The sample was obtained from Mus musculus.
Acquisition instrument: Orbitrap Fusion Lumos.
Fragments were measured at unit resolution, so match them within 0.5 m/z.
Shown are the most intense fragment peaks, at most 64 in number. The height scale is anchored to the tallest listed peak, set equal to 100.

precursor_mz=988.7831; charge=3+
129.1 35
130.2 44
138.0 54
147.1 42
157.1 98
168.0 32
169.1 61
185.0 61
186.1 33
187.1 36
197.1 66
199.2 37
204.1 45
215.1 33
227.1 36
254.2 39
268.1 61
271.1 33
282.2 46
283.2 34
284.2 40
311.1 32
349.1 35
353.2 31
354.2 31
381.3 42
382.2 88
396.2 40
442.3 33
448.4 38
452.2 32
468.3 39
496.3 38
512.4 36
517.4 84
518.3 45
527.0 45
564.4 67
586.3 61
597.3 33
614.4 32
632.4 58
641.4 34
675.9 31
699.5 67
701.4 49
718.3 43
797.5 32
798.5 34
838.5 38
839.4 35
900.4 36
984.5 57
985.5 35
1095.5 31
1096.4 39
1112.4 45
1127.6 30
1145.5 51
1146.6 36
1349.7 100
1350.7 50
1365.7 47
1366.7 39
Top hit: SPPVAM(ox)ETASTGMAAVPDALDHS(ph)PSSTLK
ID confidence: possible, 55%
Other candidates: SPPVAM(ox)ETASTGMAAVPDALDHSPS(ph)STLK - unlikely, 20%; SPPVAM(ox)ETASTGMAAVPDALDHSPSS(ph)TLK - unlikely, 15%; SPPVAM(ox)ETASTGMAAVPDALDHSPSST(ph)LK - unlikely, 5%
These differ only in where the modification sits.
From protein: Reticulon-1 (Rtn1, Q8K0T0)
Location: 70-98
Species: Mus musculus
What each peak is under the best match:
129.1 35 y1-H2O
130.2 44 unknown
138.0 54 unknown
147.1 42 y1
157.1 98 a2
168.0 32 unknown
169.1 61 unknown
185.0 61 b2
186.1 33 unknown
187.1 36 unknown
197.1 66 unknown
199.2 37 unknown
204.1 45 unknown
215.1 33 unknown
227.1 36 unknown
254.2 39 a3
268.1 61 unknown
271.1 33 unknown
282.2 46 b3
283.2 34 unknown
284.2 40 unknown
311.1 32 unknown
349.1 35 unknown
353.2 31 unknown
354.2 31 unknown
381.3 42 b4
382.2 88 unknown
396.2 40 unknown
442.3 33 unknown
448.4 38 y4
452.2 32 b5
468.3 39 unknown
496.3 38 unknown
512.4 36 unknown
517.4 84 unknown
518.3 45 unknown
527.0 45 unknown
564.4 67 unknown
586.3 61 unknown
597.3 33 unknown
614.4 32 unknown
632.4 58 y6
641.4 34 unknown
675.9 31 unknown
699.5 67 unknown
701.4 49 y7-H3PO4
718.3 43 unknown
797.5 32 unknown
798.5 34 unknown
838.5 38 y8-H3PO4 or y24^3
839.4 35 unknown
900.4 36 b9
984.5 57 unknown
985.5 35 unknown
1095.5 31 unknown
1096.4 39 unknown
1112.4 45 unknown
1127.6 30 unknown
1145.5 51 b12
1146.6 36 b12 iso1
1349.7 100 y13-H3PO4
1350.7 50 unknown
1365.7 47 unknown
1366.7 39 unknown